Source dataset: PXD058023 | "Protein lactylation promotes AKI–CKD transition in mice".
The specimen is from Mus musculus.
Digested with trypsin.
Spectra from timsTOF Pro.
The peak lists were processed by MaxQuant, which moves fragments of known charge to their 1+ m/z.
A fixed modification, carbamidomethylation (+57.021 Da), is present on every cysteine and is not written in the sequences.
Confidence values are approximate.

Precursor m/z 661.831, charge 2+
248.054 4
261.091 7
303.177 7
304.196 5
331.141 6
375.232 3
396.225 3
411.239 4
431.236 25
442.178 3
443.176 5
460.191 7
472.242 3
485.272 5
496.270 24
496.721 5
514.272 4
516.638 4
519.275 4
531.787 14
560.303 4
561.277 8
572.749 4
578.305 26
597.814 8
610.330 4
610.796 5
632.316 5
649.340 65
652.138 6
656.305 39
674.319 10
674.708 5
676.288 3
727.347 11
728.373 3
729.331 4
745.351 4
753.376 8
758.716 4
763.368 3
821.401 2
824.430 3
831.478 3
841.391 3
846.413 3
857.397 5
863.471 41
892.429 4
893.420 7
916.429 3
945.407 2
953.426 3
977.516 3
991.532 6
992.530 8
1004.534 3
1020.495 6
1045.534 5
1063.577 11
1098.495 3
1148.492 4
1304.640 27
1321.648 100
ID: EMAQK(+86.04)AFQQR
Assignment confidence: good, 90%
Calculated monoisotopic mass: 1321.6449 Da | Matched intensity: 52% | Cleavages seen: 7 of 9 | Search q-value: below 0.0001 | Species: Mus musculus | Precursor neutral mass: 1321.647 Da
Fragment annotation: 261.091 b2, 303.177 y2, 331.141 internal MAQ, 431.236 y3, 442.178 b4-H2O, 460.191 b4, 485.272 internal AQK(+86.04)A, 496.270 y7++, 531.787 y8++, 561.277 y4-NH3, 578.305 y4, 632.316 y5-NH3, 649.340 y5, 656.305 b5-H2O, 674.319 b5, 727.347 b6-H2O, 745.351 b6, 863.471 y6, 892.429 b7, 991.532 y7, 1020.495 b8, 1045.534 y8-NH3